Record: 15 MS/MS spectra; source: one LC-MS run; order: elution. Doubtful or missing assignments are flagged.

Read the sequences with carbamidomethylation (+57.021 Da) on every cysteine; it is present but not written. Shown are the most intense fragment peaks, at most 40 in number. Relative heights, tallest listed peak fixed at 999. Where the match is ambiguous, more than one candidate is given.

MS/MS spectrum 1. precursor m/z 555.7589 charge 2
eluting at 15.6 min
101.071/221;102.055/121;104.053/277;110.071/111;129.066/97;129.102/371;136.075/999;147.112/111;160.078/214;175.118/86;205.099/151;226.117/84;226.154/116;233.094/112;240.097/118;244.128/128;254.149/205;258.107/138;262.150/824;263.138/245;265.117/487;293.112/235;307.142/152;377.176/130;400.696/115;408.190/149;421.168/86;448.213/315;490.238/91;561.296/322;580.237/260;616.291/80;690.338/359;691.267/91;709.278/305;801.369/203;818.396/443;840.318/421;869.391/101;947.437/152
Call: MTDEDKKPF
Match confidence: 35%
Also possible: nothing close
Neutral mass: 1109.503 Da
Peak annotations: 102.055 is imm(E) | 104.053 is imm(M) | 205.099 is a2 | 233.094 is b2 | 263.138 is y2 | 490.238 is y8^2+

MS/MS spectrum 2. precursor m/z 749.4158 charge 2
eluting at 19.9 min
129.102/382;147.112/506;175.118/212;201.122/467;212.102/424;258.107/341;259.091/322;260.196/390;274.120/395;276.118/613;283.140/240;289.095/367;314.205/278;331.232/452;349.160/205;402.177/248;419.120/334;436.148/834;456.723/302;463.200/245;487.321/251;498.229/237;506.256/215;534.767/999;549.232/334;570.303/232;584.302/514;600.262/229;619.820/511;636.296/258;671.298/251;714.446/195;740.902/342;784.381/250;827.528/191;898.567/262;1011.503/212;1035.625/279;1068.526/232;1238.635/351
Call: GGPHNHAIAGVGVALK
Match confidence: 99%
Also possible: nothing close
Bond coverage: 12 of 15
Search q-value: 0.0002
Neutral mass: 1496.817 Da
Residues the ladder does not order: G1-P3, A9-G10
Peak annotations: 129.102 is y1-H2O | 147.112 is y1 | 212.102 is b3 | 260.196 is y2 | 314.205 is y3-NH3 | 331.232 is y3 | 349.160 is b4 | 456.723 is b10^2+ | 463.200 is b5 | 487.321 is y5 | 506.256 is b11^2+ | 534.767 is b12^2+ | 584.302 is b13^2+ | 600.262 is b6 | 619.820 is b14^2+ | 671.298 is b7 | 714.446 is y8 | 740.902 is parent-NH3^2+ | 784.381 is b8 | 827.528 is y9 | 898.567 is y10 | 1011.503 is b11 | 1035.625 is y11 | 1068.526 is b12 | 1238.635 is b14

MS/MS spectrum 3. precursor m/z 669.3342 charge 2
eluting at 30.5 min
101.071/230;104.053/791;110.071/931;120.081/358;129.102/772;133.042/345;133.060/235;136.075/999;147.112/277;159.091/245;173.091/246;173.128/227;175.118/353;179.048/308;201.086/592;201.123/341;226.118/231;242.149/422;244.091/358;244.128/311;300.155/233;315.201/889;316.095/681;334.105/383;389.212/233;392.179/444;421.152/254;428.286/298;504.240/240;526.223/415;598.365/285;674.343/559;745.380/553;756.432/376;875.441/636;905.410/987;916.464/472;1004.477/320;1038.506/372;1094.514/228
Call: AEVYSSLENPTK
Match confidence: 80%
Also possible: nothing close
Neutral mass: 1336.654 Da
Peak annotations: 129.102 is y1-H2O | 136.075 is imm(Y) | 147.112 is y1 | 173.091 is a2 | 201.086 is b2 | 300.155 is b3 | 875.441 is y8 | 1038.506 is y9

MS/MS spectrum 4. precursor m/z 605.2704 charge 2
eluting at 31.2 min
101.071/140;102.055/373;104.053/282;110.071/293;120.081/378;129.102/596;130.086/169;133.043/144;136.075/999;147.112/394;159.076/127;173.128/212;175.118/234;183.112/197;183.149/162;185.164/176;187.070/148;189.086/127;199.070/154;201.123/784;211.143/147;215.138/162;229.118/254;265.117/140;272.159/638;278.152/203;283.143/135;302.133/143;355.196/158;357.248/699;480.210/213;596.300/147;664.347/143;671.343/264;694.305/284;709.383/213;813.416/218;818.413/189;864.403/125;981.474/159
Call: ESEGLDVSDMK
Match confidence: 99%
Also possible: nothing close
Bond coverage: 5 of 10
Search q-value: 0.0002
Neutral mass: 1208.526 Da
Residues the ladder does not order: E1-E3, G4-L5, D6-V7, S8-D9
Peak annotations: 102.055 is a1 | 104.053 is imm(M) | 129.102 is y1-H2O | 130.086 is y1-NH3 | 147.112 is y1 | 189.086 is a2 | 199.070 is b2-H2O | 278.152 is y2 | 302.133 is int(DVS) | 480.210 is y4 | 694.305 is y6 | 864.403 is y8

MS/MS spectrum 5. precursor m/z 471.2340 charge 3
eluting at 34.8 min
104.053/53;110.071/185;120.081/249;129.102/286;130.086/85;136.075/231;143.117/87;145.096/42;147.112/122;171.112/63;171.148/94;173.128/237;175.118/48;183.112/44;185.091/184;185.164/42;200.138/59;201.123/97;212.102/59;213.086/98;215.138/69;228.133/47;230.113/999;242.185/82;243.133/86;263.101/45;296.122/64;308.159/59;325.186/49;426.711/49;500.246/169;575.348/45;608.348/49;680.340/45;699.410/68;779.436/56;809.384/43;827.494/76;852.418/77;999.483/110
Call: DPTVFDEHPNLK
Match confidence: 90%
Also possible: nothing close
Bond coverage: 5 of 11
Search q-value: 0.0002
Neutral mass: 1410.680 Da
Residues the ladder does not order: D1-P2, T3-V4, D6-E7, H8-L11
Peak annotations: 110.071 is imm(H) | 120.081 is imm(F) | 129.102 is y1-H2O | 130.086 is y1-NH3 | 147.112 is y1 | 185.091 is a2 | 213.086 is b2 | 242.185 is y2-H2O | 296.122 is b3-H2O | 325.186 is int(PNL) | 426.711 is y7^2+ | 500.246 is y8^2+ | 608.348 is y5 | 852.418 is y7 | 999.483 is y8

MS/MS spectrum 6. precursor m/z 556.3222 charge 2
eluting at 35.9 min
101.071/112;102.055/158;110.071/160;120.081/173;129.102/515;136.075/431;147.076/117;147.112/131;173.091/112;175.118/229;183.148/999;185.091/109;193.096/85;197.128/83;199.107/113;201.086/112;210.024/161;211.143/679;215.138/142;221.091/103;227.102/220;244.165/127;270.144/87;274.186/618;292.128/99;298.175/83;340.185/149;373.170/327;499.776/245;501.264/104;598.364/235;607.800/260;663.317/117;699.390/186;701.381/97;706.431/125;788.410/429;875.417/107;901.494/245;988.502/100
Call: LPLSSLKPEQ
Match confidence: 99%
Also possible: nothing close
Bond coverage: 7 of 9
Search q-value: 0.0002
Neutral mass: 1110.630 Da
Residues the ladder does not order: S5-L6, P8-E9
Peak annotations: 101.071 is imm(Q) | 102.055 is imm(E) | 147.076 is y1 | 183.148 is a2 | 211.143 is b2 | 298.175 is int(PLS) | 373.170 is y3 | 499.776 is y9^2+ | 501.264 is y4 | 701.381 is y6 | 788.410 is y7 | 901.494 is y8

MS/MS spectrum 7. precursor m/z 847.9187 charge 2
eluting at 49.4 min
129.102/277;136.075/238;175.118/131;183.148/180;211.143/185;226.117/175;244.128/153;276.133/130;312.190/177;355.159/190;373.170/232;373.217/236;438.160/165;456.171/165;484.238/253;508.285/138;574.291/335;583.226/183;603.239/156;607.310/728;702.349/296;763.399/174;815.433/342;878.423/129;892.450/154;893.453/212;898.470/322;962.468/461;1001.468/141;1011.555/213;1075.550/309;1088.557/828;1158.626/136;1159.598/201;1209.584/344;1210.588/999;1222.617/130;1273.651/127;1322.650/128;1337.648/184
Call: DKEYAPIDGVPDFTK
Match confidence: 99%
Also possible: nothing close
Bond coverage: 7 of 14
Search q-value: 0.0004
Neutral mass: 1693.823 Da
Residues the ladder does not order: D1-K2, P6-I7, G9-V10, P11-K15
Peak annotations: 129.102 is y1-H2O | 136.075 is imm(Y) | 226.117 is b2-H2O | 244.128 is b2 | 355.159 is b3-H2O | 373.170 is b3 | 607.310 is y5 | 763.399 is y7 | 878.423 is y8 | 1088.557 is y10 | 1159.598 is y11 | 1322.650 is y12

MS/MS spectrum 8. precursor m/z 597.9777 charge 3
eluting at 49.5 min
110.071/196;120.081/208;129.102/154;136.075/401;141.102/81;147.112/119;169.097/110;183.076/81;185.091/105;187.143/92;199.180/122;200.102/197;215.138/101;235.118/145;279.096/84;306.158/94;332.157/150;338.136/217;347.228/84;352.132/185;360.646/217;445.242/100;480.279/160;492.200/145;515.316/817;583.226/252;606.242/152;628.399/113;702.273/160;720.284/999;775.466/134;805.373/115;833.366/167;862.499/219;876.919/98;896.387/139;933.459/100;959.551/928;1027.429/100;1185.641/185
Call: HPPCNNIPSFLPASLK
Match confidence: 99%
Also possible: nothing close
Bond coverage: 11 of 15
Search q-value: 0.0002
Neutral mass: 1790.911 Da
Residues the ladder does not order: H1-P2, P3-C4, P12-A13, S14-L15
Peak annotations: 110.071 is imm(H) | 120.081 is imm(F) | 129.102 is y1-H2O | 141.102 is int(PA-CO) | 147.112 is y1 | 169.097 is int(PA) | 185.091 is int(PS) | 235.118 is b2 | 332.157 is int(PSF) | 347.228 is y3 | 352.132 is b6-NH3^2+ | 360.646 is b6^2+ | 445.242 is int(IPSF) | 480.279 is y9^2+ | 492.200 is b4 | 515.316 is y5 | 583.226 is int(PPCNN) | 606.242 is b5 | 628.399 is y6 | 702.273 is b6-H2O | 720.284 is b6 | 775.466 is y7 | 805.373 is a7 | 833.366 is b7 | 862.499 is y8 | 959.551 is y9

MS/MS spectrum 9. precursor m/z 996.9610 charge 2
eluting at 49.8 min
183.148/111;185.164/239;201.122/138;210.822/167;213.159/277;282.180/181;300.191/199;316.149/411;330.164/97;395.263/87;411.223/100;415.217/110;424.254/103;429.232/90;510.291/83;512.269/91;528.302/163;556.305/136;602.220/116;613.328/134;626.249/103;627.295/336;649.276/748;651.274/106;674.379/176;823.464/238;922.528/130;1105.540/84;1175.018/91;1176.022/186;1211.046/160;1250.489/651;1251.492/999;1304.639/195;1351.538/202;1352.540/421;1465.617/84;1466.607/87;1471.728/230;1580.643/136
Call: LVSLDITPCSEQ(deam)PCNMK
Match confidence: 85%
Also possible: nothing close
Bond coverage: 7 of 16
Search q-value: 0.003
Neutral mass: 1991.907 Da
Residues the ladder does not order: L1-V2, P8-Q12, P13-K17
Peak annotations: 185.164 is a2 | 201.122 is int(SL) | 213.159 is b2 | 282.180 is b3-H2O | 300.191 is b3 | 316.149 is int(SLD) | 395.263 is b4-H2O | 415.217 is int(VSLD) | 510.291 is b5-H2O | 528.302 is b5 | 626.249 is y10^2+ | 649.276 is y5 | 1251.492 is y10 | 1352.540 is y11 | 1465.617 is y12 | 1466.607 is y12 isotope | 1580.643 is y13

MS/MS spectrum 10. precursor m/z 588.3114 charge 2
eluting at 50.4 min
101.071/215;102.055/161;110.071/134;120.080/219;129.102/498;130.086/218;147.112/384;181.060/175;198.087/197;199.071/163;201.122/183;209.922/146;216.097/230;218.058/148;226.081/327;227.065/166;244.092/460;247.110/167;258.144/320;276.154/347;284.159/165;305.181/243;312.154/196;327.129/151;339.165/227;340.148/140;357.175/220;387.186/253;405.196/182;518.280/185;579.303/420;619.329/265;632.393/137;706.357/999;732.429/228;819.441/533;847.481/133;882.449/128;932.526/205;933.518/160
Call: QDILSTLEEK
Match confidence: 99%
Also possible: nothing close
Bond coverage: 8 of 9
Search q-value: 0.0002
Neutral mass: 1174.608 Da
Residues the ladder does not order: Q1-D2
Peak annotations: 101.071 is a1 | 102.055 is imm(E) | 129.102 is y1-H2O | 130.086 is y1-NH3 | 147.112 is y1 | 201.122 is int(LS) | 216.097 is a2 | 226.081 is b2-H2O | 227.065 is b2-NH3 | 244.092 is b2 | 258.144 is y2-H2O | 276.154 is y2 | 339.165 is b3-H2O | 340.148 is b3-NH3 | 357.175 is b3 | 387.186 is y3-H2O | 405.196 is y3 | 518.280 is y4 | 579.303 is parent-H2O^2+ | 619.329 is y5 | 706.357 is y6 | 819.441 is y7 | 882.449 is b8-H2O | 932.526 is y8

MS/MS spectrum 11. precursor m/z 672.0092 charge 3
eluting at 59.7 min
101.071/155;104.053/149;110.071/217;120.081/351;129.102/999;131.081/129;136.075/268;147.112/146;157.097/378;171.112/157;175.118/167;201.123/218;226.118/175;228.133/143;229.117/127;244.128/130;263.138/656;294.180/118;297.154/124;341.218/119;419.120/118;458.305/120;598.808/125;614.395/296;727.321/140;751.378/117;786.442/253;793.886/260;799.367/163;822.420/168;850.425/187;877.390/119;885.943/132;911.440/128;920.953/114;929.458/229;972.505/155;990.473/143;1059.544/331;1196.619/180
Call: GVSAINFEHSWGDGVAVLR
Match confidence: 99%
Also possible: nothing close
Bond coverage: 10 of 18
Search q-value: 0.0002
Neutral mass: 2013.006 Da
Residues the ladder does not order: G1-V2, N6-E8, S10-W11, G12-D13, G14-V15, A16-L18
Peak annotations: 110.071 is imm(H) | 120.081 is imm(F) | 129.102 is a2 | 157.097 is b2 | 171.112 is int(VA) | 175.118 is y1 | 226.118 is b3-H2O | 228.133 is int(IN) | 244.128 is b3 | 297.154 is b4-H2O | 458.305 is y4 | 598.808 is y11^2+ | 614.395 is y6 | 786.442 is y8 | 793.886 is y14^2+ | 850.425 is y15^2+ | 885.943 is y16^2+ | 911.440 is b18-H2O^2+ | 920.953 is y17-NH3^2+ | 929.458 is y17^2+ | 1059.544 is y10 | 1196.619 is y11

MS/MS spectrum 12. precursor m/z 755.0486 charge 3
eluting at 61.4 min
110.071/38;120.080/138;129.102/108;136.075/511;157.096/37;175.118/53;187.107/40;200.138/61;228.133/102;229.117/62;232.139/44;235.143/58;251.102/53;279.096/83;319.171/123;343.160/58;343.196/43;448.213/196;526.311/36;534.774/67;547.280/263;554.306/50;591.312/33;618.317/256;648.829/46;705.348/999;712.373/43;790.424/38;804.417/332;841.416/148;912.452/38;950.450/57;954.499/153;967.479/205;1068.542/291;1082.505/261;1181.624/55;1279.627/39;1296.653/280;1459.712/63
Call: GVFLHGTELNIDYVSAVESGR
Match confidence: 99%
Also possible: nothing close
Bond coverage: 16 of 20
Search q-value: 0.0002
Neutral mass: 2262.124 Da
Residues the ladder does not order: G1-V2, F3-H5, G6-T7
Peak annotations: 110.071 is imm(H) | 120.080 is imm(F) | 129.102 is a2 | 136.075 is imm(Y) | 157.096 is b2 | 175.118 is y1 | 187.107 is int(VS) | 200.138 is int(LN-CO) | 228.133 is int(LN) | 229.117 is int(ID) | 232.139 is y2 | 251.102 is int(DY-CO) | 279.096 is int(DY) | 319.171 is y3 | 343.160 is int(NID) | 448.213 is y4 | 526.311 is a5 | 534.774 is b10^2+ | 547.280 is y5 | 554.306 is b5 | 591.312 is b11^2+ | 618.317 is y6 | 648.829 is b12^2+ | 705.348 is y7 | 712.373 is b7 | 804.417 is y8 | 841.416 is b8 | 950.450 is y9-NH3 | 954.499 is b9 | 967.479 is y9 | 1068.542 is b10 | 1082.505 is y10 | 1181.624 is b11 | 1279.627 is b12-NH3 | 1296.653 is b12 | 1459.712 is b13

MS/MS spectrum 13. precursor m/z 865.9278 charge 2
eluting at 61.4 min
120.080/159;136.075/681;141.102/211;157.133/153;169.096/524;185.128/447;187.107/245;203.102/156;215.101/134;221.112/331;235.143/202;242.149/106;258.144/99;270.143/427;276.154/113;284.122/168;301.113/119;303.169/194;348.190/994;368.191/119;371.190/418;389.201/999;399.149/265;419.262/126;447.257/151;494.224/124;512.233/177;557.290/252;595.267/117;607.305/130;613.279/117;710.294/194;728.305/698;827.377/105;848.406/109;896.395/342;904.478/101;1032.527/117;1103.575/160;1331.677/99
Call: DVGQDLAQCELLIEK
Match confidence: 80%
Also possible: nothing close
Neutral mass: 1729.841 Da
Peak annotations: 187.107 is a2 | 215.101 is b2 | 258.144 is y2-H2O | 276.154 is y2 | 827.377 is b8 | 904.478 is y7 | 1032.527 is y8 | 1103.575 is y9 | 1331.677 is y11

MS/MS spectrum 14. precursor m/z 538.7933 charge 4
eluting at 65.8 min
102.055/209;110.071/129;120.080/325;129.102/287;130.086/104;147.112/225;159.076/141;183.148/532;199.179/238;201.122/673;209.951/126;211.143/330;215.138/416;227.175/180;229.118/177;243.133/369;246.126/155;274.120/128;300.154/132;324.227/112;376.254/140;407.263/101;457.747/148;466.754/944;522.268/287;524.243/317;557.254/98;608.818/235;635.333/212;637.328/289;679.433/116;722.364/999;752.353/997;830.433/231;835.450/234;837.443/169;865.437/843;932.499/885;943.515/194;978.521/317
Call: no peptide assigned
Neutral mass: 2151.144 Da

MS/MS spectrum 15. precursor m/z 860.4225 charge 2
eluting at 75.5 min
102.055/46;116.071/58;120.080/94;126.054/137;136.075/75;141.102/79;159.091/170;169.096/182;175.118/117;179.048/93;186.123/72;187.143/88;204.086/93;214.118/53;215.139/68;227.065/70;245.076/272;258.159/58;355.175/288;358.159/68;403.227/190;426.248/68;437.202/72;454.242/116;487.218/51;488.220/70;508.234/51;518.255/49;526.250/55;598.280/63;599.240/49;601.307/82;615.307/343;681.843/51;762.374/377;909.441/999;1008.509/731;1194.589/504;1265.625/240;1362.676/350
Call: EDLPAWVFFPDVER
Match confidence: 99%
Also possible: nothing close
Bond coverage: 11 of 13
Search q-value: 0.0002
Neutral mass: 1718.830 Da
Residues the ladder does not order: E1-D2, V12-E13
Peak annotations: 102.055 is a1 | 120.080 is imm(F) | 141.102 is int(PA-CO) | 159.091 is imm(W) | 169.096 is int(PA) | 175.118 is y1 | 227.065 is b2-H2O | 245.076 is b2 | 355.175 is int(PAW) | 358.159 is b3 | 403.227 is y3 | 437.202 is b4-H2O | 454.242 is int(PAWV) | 508.234 is b5-H2O | 518.255 is y4 | 526.250 is b5 | 598.280 is y5-NH3 | 601.307 is int(PAWVF) | 615.307 is y5 | 681.843 is y11^2+ | 762.374 is y6 | 909.441 is y7 | 1008.509 is y8 | 1194.589 is y9 | 1265.625 is y10 | 1362.676 is y11

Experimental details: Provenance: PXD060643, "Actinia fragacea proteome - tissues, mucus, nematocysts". Sampled organism(s): Actinia fragacea. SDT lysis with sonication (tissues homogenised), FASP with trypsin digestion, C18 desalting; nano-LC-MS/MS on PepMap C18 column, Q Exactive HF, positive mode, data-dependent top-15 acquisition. The sample: extract: SDT buffer protein extract, trypsin digest. The digest was prepared with trypsin. What were the spectra measured on? Q Exactive HF.